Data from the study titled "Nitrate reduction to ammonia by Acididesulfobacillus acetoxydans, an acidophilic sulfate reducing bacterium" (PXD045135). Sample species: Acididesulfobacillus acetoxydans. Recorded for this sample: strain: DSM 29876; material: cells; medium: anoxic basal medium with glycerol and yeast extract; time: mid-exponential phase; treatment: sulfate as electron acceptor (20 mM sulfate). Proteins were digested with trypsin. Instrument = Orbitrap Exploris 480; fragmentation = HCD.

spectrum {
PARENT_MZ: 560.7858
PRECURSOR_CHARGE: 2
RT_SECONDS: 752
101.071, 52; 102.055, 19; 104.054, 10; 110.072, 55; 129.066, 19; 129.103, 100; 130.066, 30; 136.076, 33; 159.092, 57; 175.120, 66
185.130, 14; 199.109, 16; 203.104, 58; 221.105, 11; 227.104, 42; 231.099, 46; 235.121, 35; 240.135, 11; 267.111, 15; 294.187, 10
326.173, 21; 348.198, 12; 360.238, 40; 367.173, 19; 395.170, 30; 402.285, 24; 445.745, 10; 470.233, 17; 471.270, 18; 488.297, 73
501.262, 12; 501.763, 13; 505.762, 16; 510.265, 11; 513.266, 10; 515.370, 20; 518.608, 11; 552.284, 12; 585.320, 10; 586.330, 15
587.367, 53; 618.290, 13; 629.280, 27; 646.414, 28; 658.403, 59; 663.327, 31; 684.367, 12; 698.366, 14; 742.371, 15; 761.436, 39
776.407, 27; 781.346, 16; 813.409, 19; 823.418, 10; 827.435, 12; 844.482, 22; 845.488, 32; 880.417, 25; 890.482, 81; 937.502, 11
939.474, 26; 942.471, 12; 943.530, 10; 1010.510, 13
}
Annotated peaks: 102.055 = E immonium; 104.054 = M immonium; 175.120 = y1; 203.104 = a2; 231.099 = b2; 402.285 = y3; 445.745 = y7^2; 501.262 = y8-H2O^2; 501.763 = y8-H2O^2 M+1; 510.265 = y8^2; 515.370 = y4; 646.414 = y5; 761.436 = y6; 890.482 = y7
ID: TEEDMIKVR
Certainty: fairly confident
PTMs: none | Molecular formula: C46H81N13O17S | Monoisotopic mass: 1119.5594 Da | Share of listed intensity explained: 26% | Order taken from the database: K7-V8
Looks chimeric with: GAEHPHLAQKPEVWAVQGKR/4 at m/z 560.31, with 129.066 = b2; 360.238 = y3; 395.170 = b4; 488.297 = y4; 587.367 = y5; 629.280 = b6; 658.403 = y6; 742.371 = b7; 813.409 = b8; 844.482 = y7